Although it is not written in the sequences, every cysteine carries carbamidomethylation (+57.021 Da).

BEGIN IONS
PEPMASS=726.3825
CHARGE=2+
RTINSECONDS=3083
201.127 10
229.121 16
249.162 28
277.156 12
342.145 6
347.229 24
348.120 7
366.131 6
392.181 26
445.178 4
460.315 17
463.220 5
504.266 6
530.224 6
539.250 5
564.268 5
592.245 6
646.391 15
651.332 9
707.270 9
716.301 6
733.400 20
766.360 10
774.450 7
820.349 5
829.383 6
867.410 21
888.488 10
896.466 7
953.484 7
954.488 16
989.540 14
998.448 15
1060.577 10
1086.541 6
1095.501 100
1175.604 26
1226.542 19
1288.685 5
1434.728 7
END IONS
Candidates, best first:
1) YLDATNQWLSLK [0.99]
Modifications: none | Monoisotopic mass: 1450.7456 Da | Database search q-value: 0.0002 | Residues whose order the peaks leave open: S10-K12
Annotation: 347.23 is y3 | 460.32 is y4 | 646.39 is y5 | 774.45 is y6 | 888.49 is y7 | 989.54 is y8 | 1060.58 is y9 | 1175.60 is y10 | 1288.69 is y11 | 277.16 is b2 | 392.18 is b3 | 463.22 is b4 | 564.27 is b5 | 249.16 is a2

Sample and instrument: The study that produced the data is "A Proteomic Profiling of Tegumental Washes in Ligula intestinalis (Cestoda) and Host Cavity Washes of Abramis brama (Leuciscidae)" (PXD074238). Digestion protease: trypsin. The mass spectrometer used for acquisition was timsTOF Pro.